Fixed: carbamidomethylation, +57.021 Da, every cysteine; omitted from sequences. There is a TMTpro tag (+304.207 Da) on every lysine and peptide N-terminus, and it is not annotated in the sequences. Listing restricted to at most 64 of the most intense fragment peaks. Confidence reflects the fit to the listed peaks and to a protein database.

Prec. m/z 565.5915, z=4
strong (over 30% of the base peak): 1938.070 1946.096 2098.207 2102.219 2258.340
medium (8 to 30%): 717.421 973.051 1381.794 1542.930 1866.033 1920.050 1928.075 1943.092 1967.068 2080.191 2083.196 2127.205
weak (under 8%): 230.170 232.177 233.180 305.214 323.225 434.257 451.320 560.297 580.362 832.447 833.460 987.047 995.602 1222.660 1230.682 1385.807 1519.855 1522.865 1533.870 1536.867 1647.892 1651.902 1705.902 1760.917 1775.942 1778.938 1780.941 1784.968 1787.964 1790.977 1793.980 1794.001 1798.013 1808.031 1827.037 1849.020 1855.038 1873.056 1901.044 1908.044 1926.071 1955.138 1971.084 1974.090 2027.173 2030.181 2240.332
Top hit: EKEKDHEK [0.90]
Theoretical neutral mass: 2258.3377 Da; Precursor mass error: -0.3 ppm; Bonds covered: 6 of 7; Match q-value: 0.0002; Protein: Splicing regulatory glutamine/lysine-rich protein 1 (Srek1, Q9JKL7); Organism: Rattus norvegicus; Order not fixed by the main ion series: K2-E3
Fragment matches:
| m/z | ion |
|---|---|
| 451.320 | y1 +K |
| 580.362 | y2 +E |
| 717.421 | y3 +H |
| 832.447 | y4 +D |
| 434.257 | b1 +E |
| 995.602 | b3 +KE |
| 1542.930 | b5 +KD |
| 305.214 | cleaved tag |

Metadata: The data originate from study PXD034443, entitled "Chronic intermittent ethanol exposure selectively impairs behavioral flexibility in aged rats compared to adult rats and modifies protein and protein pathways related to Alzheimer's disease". Species of origin: Rattus norvegicus. Protease for the digest: trypsin. Mass spectrometer used: Q Exactive HF.